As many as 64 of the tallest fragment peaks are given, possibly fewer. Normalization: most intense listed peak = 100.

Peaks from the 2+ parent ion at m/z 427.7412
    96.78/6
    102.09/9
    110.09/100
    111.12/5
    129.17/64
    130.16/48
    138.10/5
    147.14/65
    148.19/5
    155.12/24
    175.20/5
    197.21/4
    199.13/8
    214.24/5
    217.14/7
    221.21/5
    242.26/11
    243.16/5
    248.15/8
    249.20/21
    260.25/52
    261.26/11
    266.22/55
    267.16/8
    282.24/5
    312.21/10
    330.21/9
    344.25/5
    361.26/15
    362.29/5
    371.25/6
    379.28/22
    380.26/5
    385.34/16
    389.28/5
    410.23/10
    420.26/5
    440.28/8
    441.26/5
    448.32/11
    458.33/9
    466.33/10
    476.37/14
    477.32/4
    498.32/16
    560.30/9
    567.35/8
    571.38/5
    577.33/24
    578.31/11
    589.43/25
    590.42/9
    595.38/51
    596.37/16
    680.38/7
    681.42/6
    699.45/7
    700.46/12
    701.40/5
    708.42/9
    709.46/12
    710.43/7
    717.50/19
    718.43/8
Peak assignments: 147.14 is y1; 260.25 is y2; 389.28 is y3; 476.37 is y4; 589.43 is y5; 717.50 is y6; 266.22 is b2; 379.28 is b3; 466.33 is b4; 595.38 is b5; 708.42 is b6; 129.17 is y1-H2O; 242.26 is y2-H2O; 371.25 is y3-H2O; 458.33 is y4-H2O; 571.38 is y5-H2O; 699.45 is y6-H2O; 700.46 is y6-NH3; 248.15 is b2-H2O; 249.20 is b2-NH3; 361.26 is b3-H2O; 448.32 is b4-H2O; 577.33 is b5-H2O; 567.35 is a5; 380.26 is b3 isotope; 477.32 is y4 isotope; 590.42 is y5 isotope; 596.37 is b5 isotope; 701.40 is y6-NH3 isotope; 718.43 is y6 isotope
ID: HQISEIK 0.99
Modified residues: none
Chemical formula: C37H63N11O12
Theoretical neutral mass: 853.4658 Da
Mass error: +2.4 ppm
Share of listed intensity explained: 59%
Bonds covered: 6 of 6
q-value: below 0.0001
Protein: histidine kinase (Nmar_1207, A9A5U8)
Position in protein: 322-328
Protein's organism: Nitrosopumilus maritimus
Neutral mass: 853.468 Da

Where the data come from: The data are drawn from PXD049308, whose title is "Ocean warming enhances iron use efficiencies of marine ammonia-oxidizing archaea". The sample was sourced from Nitrosopumilus maritimus SCM1. Protease for the digest: trypsin. The experiment used Orbitrap Fusion as its mass spectrometer. Fragment tolerance: 0.5 m/z.